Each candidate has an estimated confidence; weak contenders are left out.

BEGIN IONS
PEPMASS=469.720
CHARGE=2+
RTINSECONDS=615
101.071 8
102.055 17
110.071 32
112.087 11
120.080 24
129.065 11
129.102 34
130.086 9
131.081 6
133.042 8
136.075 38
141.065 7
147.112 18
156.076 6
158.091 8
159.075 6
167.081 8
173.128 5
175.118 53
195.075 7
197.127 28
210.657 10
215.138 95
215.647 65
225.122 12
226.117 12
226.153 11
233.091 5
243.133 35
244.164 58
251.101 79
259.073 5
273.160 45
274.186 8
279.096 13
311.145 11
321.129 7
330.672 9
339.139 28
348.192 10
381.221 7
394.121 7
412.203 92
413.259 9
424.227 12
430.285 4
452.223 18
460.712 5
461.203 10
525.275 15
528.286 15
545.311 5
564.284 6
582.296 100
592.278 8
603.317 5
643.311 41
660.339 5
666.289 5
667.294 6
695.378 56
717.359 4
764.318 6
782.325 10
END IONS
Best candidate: DYDDVRR (95%)
PTMs: none
Explained intensity: 35%
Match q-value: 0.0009
Source protein: Aminopeptidase W07G4.4 (LOC116302420, A0A6P8IMG4)
Position in protein: 83-89
Precursor neutral mass: 937.425 Da
Stretches of unproven order: V5-R6
Fragment assignments: 412.203 -> y6 2+ | 251.101 -> a2 | 175.118 -> y1 | 273.160 -> y4 2+ | 643.311 -> y5-NH3 | 136.075 -> Imm-Y | 528.286 -> y4-NH3 | 279.096 -> b2 | 112.087 -> Imm-R-NH3 | 461.203 -> parent-NH3 2+ | 413.259 -> y3-NH3 | 330.672 -> y5 2+ | 158.091 -> y1-NH3 | 394.121 -> b3 | 764.318 -> b6 | 545.311 -> y4 | 460.712 -> parent-H2O 2+ | 660.339 -> y5 | 430.285 -> y3

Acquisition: Taxon: Actinia fragacea. Experimental condition: extract: SDT buffer protein extract, trypsin digest. The protein sample was treated with trypsin for digestion. Mass spectrometer: Q Exactive HF.